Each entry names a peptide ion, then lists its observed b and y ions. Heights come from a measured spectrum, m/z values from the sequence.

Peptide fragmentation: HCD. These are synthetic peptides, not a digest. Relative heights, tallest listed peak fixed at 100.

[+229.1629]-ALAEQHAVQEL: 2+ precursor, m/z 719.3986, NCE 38
132.102	5	y1
301.207	5	b1
389.203	2	y3
414.291	6	b2
440.248	100	b6^2
475.766	73	b7^2
485.328	10	b3
525.301	17	b8^2
589.330	7	b9^2
614.371	18	b4
653.851	3	b10^2
742.430	50	b5
879.489	6	b6
950.526	4	b7
1049.594	1	b8

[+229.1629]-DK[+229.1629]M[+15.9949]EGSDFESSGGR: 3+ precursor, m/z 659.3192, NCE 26
175.119	13	y1
345.197	26	b1
351.731	8	b2^2
425.249	6	b3^2
463.226	31	y5
489.770	33	b4^2
518.281	6	b5^2
561.797	6	b6^2
592.269	6	y6
619.310	100	b7^2
692.845	7	b8^2
739.337	60	y7
757.366	51	b9^2
800.882	12	b10^2
816.380	37	y13^2
844.398	6	b11^2
854.364	5	y8
872.909	8	b12^2
901.419	23	b13^2
998.417	14	y10
1127.460	5	y11

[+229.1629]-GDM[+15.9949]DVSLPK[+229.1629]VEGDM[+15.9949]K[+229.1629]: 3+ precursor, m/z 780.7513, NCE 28
402.219	50	b2
523.311	100	y2
664.281	50	b4
689.394	100	y8^2
823.447	50	b11^2
838.987	100	y11^2
909.471	100	b13^2

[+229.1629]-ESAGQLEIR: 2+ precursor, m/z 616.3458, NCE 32
175.119	38	y1
288.203	100	y2
359.213	22	b1
417.246	2	y3
446.245	9	b2
517.282	10	b3
530.330	2	y4
574.303	7	b4
658.388	1	y5
702.362	40	b5
715.410	6	y6
786.447	7	y7
815.446	24	b6
873.479	24	y8
944.489	83	b7
1057.573	12	b8

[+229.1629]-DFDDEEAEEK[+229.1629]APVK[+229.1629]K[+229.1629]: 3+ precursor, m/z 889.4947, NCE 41
345.197	85	b1
376.276	100	y1
465.331	16	y4^2
492.266	10	b2
500.850	8	y5^2
607.292	81	b3
679.479	12	y6^2
722.319	83	b4
733.534	31	y2
744.000	13	y7^2
833.896	25	b10^2
851.362	31	b5
869.415	13	b11^2
929.655	86	y4
980.405	32	b6
1000.692	24	y5
1051.442	26	b7
1180.484	18	b8